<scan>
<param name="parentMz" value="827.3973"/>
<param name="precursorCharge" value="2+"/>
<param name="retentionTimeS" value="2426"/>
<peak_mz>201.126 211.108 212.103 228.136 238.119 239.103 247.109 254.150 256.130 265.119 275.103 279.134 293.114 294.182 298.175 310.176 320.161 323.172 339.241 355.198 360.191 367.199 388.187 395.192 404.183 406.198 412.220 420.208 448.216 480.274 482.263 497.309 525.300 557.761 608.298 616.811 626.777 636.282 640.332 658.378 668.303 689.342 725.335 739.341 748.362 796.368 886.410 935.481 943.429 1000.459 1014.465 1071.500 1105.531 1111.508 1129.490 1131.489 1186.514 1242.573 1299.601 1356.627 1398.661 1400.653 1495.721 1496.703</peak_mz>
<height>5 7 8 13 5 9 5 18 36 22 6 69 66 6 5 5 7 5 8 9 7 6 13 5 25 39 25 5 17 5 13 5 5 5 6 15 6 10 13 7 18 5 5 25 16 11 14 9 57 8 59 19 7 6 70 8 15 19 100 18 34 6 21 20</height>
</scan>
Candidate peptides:
- [Carbamidomethyl]-TPVGLDAGFAGYGTDR, probability 0.80
Precursor neutral mass: 1652.780 Da
Annotation:
448.216 → y4
668.303 → y6 +GY
739.341 → y7 +A
886.410 → y8 +F
943.429 → y9 +G
1014.465 → y10 +A
1129.490 → y11 +D
1242.573 → y12 +L
1299.601 → y13 +G
1398.661 → y14 +V
1495.721 → y15 +P
748.362 → y15++
256.130 → b2 +[Carbamidomethyl]-TP
355.198 → b3 +V
412.220 → b4 +G
525.300 → b5 +L
640.332 → b6 +D
238.119 → b2-H2O
228.136 → a2
497.309 → a5
254.150 → PVG internal
482.263 → PVGLD internal

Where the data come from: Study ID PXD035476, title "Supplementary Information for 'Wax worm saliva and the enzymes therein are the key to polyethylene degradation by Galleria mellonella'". Sample species: Galleria mellonella. Saliva diluted in Tris-Cl/NaCl/DTT/glycerol buffer; tryptic peptides separated on Easy-nLC 1000 with PepMap C18 (15 cm), 60 min gradient; Q Exactive HF, data-dependent top-15 HCD, positive mode; Sequest/Proteome Discoverer search. The sample: material: saliva; time: larva; medium: beeswax. Digestion of the proteins employed trypsin. Analysis was carried out on Q Exactive HF.